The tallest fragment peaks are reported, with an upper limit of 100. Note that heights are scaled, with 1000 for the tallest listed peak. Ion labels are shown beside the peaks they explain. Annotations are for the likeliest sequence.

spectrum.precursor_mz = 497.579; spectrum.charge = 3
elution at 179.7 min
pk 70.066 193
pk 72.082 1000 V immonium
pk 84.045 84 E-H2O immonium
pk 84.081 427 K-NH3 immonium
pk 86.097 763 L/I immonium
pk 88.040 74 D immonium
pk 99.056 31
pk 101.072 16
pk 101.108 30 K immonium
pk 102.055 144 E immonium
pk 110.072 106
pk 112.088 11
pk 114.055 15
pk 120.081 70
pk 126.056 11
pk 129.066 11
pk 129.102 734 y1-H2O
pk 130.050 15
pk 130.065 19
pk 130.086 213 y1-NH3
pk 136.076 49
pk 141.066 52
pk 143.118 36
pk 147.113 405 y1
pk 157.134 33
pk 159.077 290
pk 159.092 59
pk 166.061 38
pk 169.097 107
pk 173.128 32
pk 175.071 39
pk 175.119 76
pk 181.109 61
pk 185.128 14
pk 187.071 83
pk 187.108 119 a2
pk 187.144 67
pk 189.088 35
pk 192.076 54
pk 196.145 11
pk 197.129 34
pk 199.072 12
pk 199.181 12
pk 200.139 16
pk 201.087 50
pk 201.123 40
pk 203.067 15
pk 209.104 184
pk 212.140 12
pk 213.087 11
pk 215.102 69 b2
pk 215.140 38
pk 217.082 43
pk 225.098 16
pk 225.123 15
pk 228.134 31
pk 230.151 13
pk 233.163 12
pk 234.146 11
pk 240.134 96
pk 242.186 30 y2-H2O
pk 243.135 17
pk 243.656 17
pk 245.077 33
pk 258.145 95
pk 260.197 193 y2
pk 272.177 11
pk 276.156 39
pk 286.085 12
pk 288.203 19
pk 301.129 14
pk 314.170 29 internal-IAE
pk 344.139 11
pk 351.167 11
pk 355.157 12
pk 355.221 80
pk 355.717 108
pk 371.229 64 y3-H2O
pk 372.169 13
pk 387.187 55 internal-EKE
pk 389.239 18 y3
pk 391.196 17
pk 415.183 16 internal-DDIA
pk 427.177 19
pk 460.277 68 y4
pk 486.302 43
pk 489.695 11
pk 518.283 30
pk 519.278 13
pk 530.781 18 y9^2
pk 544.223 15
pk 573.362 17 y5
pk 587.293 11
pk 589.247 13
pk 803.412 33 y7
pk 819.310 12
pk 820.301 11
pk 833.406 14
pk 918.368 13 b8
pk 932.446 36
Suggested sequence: VDSEKEDDIAELK
Estimated confidence: high
Modified residues: none
Formula: C62H103N15O27
Calculated mass: 1489.7148 Da
Matched intensity: 60%
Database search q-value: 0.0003
Protein: Rap1 GTPase-GDP dissociation stimulator 1 (RAP1GDS1, A0ABI7Y9G1)
Position in protein: 278-290
Measured neutral mass: 1489.715 Da

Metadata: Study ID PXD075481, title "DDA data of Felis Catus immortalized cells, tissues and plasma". The material is from Felis catus. Experimental condition: material: brain tissue; health: healthy. Enzyme used for proteolysis: trypsin. Measured on Q Exactive HF (HCD).